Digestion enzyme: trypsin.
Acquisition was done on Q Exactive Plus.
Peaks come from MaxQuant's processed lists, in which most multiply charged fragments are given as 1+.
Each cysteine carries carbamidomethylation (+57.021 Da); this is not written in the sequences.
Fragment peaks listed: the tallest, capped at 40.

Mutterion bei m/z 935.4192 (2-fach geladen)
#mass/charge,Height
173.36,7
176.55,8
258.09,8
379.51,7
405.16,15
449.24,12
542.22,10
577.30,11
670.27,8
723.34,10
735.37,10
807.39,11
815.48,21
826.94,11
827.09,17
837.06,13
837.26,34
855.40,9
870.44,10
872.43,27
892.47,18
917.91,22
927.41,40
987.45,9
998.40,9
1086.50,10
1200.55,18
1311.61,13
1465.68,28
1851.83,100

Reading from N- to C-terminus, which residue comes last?
K, that is, lysine.

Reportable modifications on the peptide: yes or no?
No modification to report.

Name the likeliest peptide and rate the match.
CPFHQGGVDHSAGAGTGSK
Confidence: very strong

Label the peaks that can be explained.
{"1465.68": "y16", "872.43": "y10", "1200.55": "y14", "405.16": "b3", "1311.61": "y15-NH3", "449.24": "y5", "577.30": "y7", "1086.50": "y12", "542.22": "b4", "735.37": "y9", "987.45": "y11", "998.40": "b9", "855.40": "y18(2+)", "670.27": "b5", "258.09": "b2"}

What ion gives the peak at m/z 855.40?
Peak at m/z 855.40, assigned y18(2+): the last 18 residues (PFHQGGVDHSAGAGTGSK), charge 2+.

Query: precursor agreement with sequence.
A theoretical m/z of 935.4185 puts the error at +0.8 ppm.

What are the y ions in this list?
y5, y7, y9, y10, y11, y12, y14, y16 and y18.

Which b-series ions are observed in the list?
b2, b3, b4, b5 and b9.